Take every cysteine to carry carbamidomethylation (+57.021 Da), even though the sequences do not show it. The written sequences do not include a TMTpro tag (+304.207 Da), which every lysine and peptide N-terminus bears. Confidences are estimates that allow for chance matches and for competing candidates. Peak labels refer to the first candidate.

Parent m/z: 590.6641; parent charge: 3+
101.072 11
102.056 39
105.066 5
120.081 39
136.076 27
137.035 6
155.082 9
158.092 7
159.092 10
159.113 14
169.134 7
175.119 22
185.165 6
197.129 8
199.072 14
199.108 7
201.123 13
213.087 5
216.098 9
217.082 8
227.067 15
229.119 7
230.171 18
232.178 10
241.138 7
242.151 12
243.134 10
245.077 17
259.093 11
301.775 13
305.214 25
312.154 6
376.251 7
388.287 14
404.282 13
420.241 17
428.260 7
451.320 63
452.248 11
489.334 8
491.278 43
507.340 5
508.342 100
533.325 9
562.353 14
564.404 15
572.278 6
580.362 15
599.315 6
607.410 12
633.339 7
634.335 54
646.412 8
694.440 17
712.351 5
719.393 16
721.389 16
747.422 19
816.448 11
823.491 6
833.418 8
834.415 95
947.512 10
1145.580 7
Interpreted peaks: 508.342 -> y2 | 834.415 -> b5 | 451.320 -> y1 | 491.278 -> b2 | 102.056 -> immonium E | 305.214 -> intact tag | 420.241 -> b1 | 694.440 -> y4 | 719.393 -> b4 | 562.353 -> a3 | 607.410 -> y3 | 947.512 -> b6 | 823.491 -> y5
Sequences that fit:
1) DAVEDLESVGK | 0.99
Mass error: +0.0 ppm; Intensity explained: 43%; Bond coverage: 9 of 10; Source protein: Dermcidin (DCD, P81605); Location: 86-96; Species: Homo sapiens; Neutral mass: 1768.970 Da; Order not fixed by the main ion series: V3-E4

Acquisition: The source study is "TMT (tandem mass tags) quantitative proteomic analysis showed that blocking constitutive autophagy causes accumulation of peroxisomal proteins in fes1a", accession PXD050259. The sample was obtained from Arabidopsis thaliana. The study asks how autophagy contributes to acquired thermotolerance in Arabidopsis lacking the HSP70 co-chaperone FES1a. atg7 and atg7 fes1a seedlings were heat-acclimated, exposed to lethal heat stress and allowed to recover for 24 h, with unstressed seedlings as controls, in three biological replicates. Proteomes were compared by TMT quantitative proteomics. The sample: material: seedlings; medium: MS solid medium. The digestion used trypsin. Spectra from Q Exactive HF, fragmentation method HCD.